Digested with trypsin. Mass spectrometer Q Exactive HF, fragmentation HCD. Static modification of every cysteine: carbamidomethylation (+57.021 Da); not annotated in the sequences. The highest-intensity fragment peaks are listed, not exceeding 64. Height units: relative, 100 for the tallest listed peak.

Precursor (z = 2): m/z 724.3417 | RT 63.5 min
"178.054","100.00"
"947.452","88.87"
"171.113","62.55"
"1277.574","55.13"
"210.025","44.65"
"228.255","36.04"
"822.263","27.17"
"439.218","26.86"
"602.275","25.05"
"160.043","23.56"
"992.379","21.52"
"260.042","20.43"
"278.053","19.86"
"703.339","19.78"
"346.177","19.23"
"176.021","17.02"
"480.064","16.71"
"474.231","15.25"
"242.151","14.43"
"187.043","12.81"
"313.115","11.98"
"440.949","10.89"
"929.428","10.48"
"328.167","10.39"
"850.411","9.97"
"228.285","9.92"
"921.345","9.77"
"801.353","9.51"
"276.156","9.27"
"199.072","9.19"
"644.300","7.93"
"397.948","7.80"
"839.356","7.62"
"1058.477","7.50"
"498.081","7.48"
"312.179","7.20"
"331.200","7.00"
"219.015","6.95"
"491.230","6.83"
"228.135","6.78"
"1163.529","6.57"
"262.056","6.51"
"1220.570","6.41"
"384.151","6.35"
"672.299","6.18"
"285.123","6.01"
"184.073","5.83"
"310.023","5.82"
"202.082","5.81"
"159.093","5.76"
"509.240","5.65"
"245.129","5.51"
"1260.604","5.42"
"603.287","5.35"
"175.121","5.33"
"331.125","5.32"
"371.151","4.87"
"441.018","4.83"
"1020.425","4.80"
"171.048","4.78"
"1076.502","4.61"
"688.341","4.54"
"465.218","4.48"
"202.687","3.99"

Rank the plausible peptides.
AVGGSEPFTYYEK (near certain)

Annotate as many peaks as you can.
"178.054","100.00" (unknown)
"947.452","88.87" (y7)
"171.113","62.55" (b2)
"1277.574","55.13" (y11)
"210.025","44.65" (unknown)
"228.255","36.04" (unknown)
"822.263","27.17" (unknown)
"439.218","26.86" (y3)
"602.275","25.05" (unknown)
"160.043","23.56" (unknown)
"992.379","21.52" (unknown)
"260.042","20.43" (unknown)
"278.053","19.86" (unknown)
"703.339","19.78" (y5)
"346.177","19.23" (int. PFT)
"176.021","17.02" (unknown)
"480.064","16.71" (unknown)
"474.231","15.25" (y7²⁺)
"242.151","14.43" (unknown)
"187.043","12.81" (unknown)
"313.115","11.98" (unknown)
"440.949","10.89" (unknown)
"929.428","10.48" (unknown)
"328.167","10.39" (int. PFT-H2O)
"850.411","9.97" (y6)
"228.285","9.92" (unknown)
"921.345","9.77" (unknown)
"801.353","9.51" (int. PFTYYE)
"276.156","9.27" (y2)
"199.072","9.19" (unknown)
"644.300","7.93" (unknown)
"397.948","7.80" (unknown)
"839.356","7.62" (unknown)
"1058.477","7.50" (y8-H2O)
"498.081","7.48" (unknown)
"312.179","7.20" (unknown)
"331.200","7.00" (unknown)
"219.015","6.95" (unknown)
"491.230","6.83" (unknown)
"228.135","6.78" (b3)
"1163.529","6.57" (y9)
"262.056","6.51" (unknown)
"1220.570","6.41" (unknown)
"384.151","6.35" (unknown)
"672.299","6.18" (unknown)
"285.123","6.01" (unknown)
"184.073","5.83" (int. GGS-H2O)
"310.023","5.82" (unknown)
"202.082","5.81" (int. GGS)
"159.093","5.76" (unknown)
"509.240","5.65" (int. PFTY)
"245.129","5.51" (unknown)
"1260.604","5.42" (unknown)
"603.287","5.35" (unknown)
"175.121","5.33" (unknown)
"331.125","5.32" (int. GGSE)
"371.151","4.87" (unknown)
"441.018","4.83" (unknown)
"1020.425","4.80" (unknown)
"171.048","4.78" (unknown)
"1076.502","4.61" (y8)
"688.341","4.54" (unknown)
"465.218","4.48" (y7-H2O²⁺)
"202.687","3.99" (unknown)

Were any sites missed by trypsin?
It has none.

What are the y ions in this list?
y2, y3, y5, y6, y7, y8, y9 and y11.

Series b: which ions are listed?
b2 and b3.